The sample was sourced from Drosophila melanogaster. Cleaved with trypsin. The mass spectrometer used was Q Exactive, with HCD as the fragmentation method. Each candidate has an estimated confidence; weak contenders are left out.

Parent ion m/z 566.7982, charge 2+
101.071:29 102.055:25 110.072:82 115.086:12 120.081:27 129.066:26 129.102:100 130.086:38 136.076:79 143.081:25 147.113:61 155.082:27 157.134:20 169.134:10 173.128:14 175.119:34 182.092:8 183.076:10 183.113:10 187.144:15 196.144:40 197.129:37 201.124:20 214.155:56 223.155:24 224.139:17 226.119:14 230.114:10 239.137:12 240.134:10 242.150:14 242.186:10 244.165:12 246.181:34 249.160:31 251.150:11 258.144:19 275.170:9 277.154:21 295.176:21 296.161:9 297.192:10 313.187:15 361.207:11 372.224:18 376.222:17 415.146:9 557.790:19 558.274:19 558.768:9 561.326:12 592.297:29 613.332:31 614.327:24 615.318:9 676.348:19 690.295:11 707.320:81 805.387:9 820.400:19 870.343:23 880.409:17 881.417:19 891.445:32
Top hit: QIAIN[Deamidated]SETQK
Assignment confidence: 98%
Calculated monoisotopic mass: 1131.5772 Da; Backbone bonds with an ion: 7 of 9
Peak annotations: 147.113 (y1 +K) | 275.170 (y2 +Q) | 376.222 (y3 +T) | 592.297 (y5 +SE) | 707.320 (y6 +N[Deamidated]) | 820.400 (y7 +I) | 891.445 (y8 +A) | 242.150 (b2 +QI) | 313.187 (b3 +A) | 129.102 (y1-H2O) | 130.086 (y1-NH3) | 258.144 (y2-NH3) | 690.295 (y6-NH3) | 224.139 (b2-H2O) | 295.176 (b3-H2O) | 296.161 (b3-NH3) | 101.071 (a1) | 214.155 (a2) | 557.790 (prec-H2O 2+) | 558.274 (prec-NH3 2+) | 102.055 (E immonium)